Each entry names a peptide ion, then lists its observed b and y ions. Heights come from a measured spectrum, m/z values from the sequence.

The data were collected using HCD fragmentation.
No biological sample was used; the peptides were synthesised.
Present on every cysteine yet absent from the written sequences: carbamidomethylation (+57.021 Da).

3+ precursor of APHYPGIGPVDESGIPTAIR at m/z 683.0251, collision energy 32
169.097 1 b2
175.119 7 y1
279.174 19 y5++
288.203 1 y2
306.156 4 b3
312.150 7 b6++
359.240 4 y3
397.203 1 b8++
445.730 4 b9++
460.288 7 y4
469.219 9 b4
552.777 5 b11++
557.341 100 y5
566.272 2 b5
617.299 3 b12++
623.294 2 b6
656.349 1 y13++
670.425 6 y6
689.325 2 b14++
727.446 24 y7
736.378 12 b7
789.928 1 y16++
793.399 16 b8
794.394 7 b16++
814.478 25 y8
943.521 8 y9
989.520 5 b10
1058.548 17 y10
1104.547 3 b11
1157.616 2 y11
1233.590 3 b12
1377.643 6 b14

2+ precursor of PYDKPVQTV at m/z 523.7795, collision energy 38
118.086 48 y1
219.134 87 y2
261.123 47 b2
301.153 9 b5++
347.193 19 y3
350.687 6 b6++
376.150 100 b3
414.716 3 b7++
465.240 3 b8++
504.245 63 b4
543.314 65 y5
601.298 15 b5
671.409 17 y6
700.366 19 b6
786.436 26 y7
828.425 13 b7
929.473 5 b8
949.499 27 y8

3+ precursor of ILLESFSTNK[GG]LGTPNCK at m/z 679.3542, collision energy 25
147.113 3 y1
227.175 65 b2
307.143 4 y2
340.259 10 b3
421.186 1 y3
469.302 5 b4
516.269 3 y8++
518.239 39 y4
556.334 9 b5
573.290 3 y9++
619.287 10 y5
623.814 3 y10++
624.335 4 b10++
667.330 8 y11++
676.308 50 y6
680.877 1 b11++
703.403 2 b6
740.864 11 y12++
784.380 34 y13++
789.392 20 y7
848.902 35 y14++
905.444 100 y15++
961.986 20 y16++
1031.530 4 y8
1145.573 4 y9
1246.621 4 y10
1333.653 4 y11